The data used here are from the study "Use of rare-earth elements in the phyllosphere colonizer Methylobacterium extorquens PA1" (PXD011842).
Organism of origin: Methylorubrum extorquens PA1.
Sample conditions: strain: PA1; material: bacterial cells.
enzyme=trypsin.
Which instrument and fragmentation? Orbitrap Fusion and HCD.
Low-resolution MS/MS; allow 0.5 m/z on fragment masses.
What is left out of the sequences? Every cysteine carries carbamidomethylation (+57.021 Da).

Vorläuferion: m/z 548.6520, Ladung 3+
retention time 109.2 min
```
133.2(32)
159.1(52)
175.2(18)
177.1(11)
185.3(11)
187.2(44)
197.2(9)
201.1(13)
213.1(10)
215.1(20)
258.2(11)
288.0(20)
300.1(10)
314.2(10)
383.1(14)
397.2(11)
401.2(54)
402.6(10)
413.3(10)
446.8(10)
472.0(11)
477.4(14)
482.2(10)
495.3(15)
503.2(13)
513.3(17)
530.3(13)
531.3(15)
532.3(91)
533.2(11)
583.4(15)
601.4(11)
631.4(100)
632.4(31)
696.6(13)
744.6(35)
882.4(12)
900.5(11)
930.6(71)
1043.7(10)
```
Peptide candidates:
1. SVAELTIGEIVMLLR	0.99
Molecular formula: C73H130N18O22S | Monoisotopic mass: 1642.9328 Da | Mass error: +0.8 ppm | Intensity explained: 65% | Cleavages seen: 9 of 14 | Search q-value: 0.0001 | Precursor neutral mass: 1642.934 Da | Residues the ladder does not order: S1-V2, E4-T6, G8-E9
Interpreted peaks:
```
133.2(32) <unknown>
159.1(52) <a2+>
175.2(18) <y1+>
177.1(11) <unknown>
185.3(11) <unknown>
187.2(44) <b2+>
197.2(9) <unknown>
201.1(13) <unknown>
213.1(10) <unknown>
215.1(20) <unknown>
258.2(11) <b3+>
288.0(20) <unknown>
300.1(10) <unknown>
314.2(10) <unknown>
383.1(14) <unknown>
397.2(11) <unknown>
401.2(54) <y3+>
402.6(10) <unknown>
413.3(10) <unknown>
446.8(10) <unknown>
472.0(11) <unknown>
477.4(14) <unknown>
482.2(10) <unknown>
495.3(15) <unknown>
503.2(13) <unknown>
513.3(17) <y9-H2O++>
530.3(13) <unknown>
531.3(15) <unknown>
532.3(91) <y4+>
533.2(11) <y4+ M+1>
583.4(15) <b6-H2O+>
601.4(11) <b6+>
631.4(100) <y5+>
632.4(31) <y5+ M+1>
696.6(13) <unknown>
744.6(35) <y6+>
882.4(12) <unknown>
900.5(11) <b9+>
930.6(71) <y8+>
1043.7(10) <y9+>
```